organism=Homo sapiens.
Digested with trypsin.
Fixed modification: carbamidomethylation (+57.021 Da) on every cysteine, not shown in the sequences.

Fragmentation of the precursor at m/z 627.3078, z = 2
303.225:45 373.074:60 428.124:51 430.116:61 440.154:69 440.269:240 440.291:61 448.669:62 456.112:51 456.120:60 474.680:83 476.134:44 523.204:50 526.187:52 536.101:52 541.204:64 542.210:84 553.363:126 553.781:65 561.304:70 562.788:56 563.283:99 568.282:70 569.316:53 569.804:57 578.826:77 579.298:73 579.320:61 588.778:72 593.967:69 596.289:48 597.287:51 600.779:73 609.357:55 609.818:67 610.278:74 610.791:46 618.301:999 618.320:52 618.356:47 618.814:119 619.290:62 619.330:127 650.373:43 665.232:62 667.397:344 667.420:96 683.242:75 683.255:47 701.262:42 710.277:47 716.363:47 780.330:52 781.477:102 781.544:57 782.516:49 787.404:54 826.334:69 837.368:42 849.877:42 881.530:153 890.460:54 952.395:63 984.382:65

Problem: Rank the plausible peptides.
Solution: EY[+79.9663]TINIHKR [almost certain]

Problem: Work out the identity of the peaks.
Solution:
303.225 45 unassigned
373.074 60 b2
428.124 51 unassigned
430.116 61 unassigned
440.154 69 unassigned
440.269 240 y3
440.291 61 unassigned
448.669 62 unassigned
456.112 51 unassigned
456.120 60 b3-H2O
474.680 83 unassigned
476.134 44 unassigned
523.204 50 unassigned
526.187 52 unassigned
536.101 52 unassigned
541.204 64 unassigned
542.210 84 unassigned
553.363 126 y4
553.781 65 y8-H2O²⁺
561.304 70 unassigned
562.788 56 y8²⁺
563.283 99 unassigned
568.282 70 unassigned
569.316 53 unassigned
569.804 57 unassigned
578.826 77 unassigned
579.298 73 unassigned
579.320 61 unassigned
588.778 72 unassigned
593.967 69 unassigned
596.289 48 unassigned
597.287 51 unassigned
600.779 73 unassigned
609.357 55 unassigned
609.818 67 unassigned
610.278 74 unassigned
610.791 46 unassigned
618.301 999 precursor-H2O²⁺
618.320 52 unassigned
618.356 47 unassigned
618.814 119 unassigned
619.290 62 unassigned
619.330 127 unassigned
650.373 43 y5-NH3
665.232 62 unassigned
667.397 344 y5
667.420 96 unassigned
683.242 75 b5-H2O
683.255 47 unassigned
701.262 42 b5
710.277 47 unassigned
716.363 47 unassigned
780.330 52 unassigned
781.477 102 unassigned
781.544 57 unassigned
782.516 49 unassigned
787.404 54 unassigned
826.334 69 unassigned
837.368 42 unassigned
849.877 42 unassigned
881.530 153 y7
890.460 54 unassigned
952.395 63 unassigned
984.382 65 unassigned

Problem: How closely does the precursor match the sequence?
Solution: Compared with the calculated m/z (627.3055), the error amounts to +3.6 ppm.

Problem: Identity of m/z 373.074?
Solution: The ion b2 accounts for m/z 373.074: the first 2 residues (EY), charge 1+.

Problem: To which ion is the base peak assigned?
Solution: What appears at m/z 618.301 is precursor-H2O²⁺, namely the whole peptide after loss of water.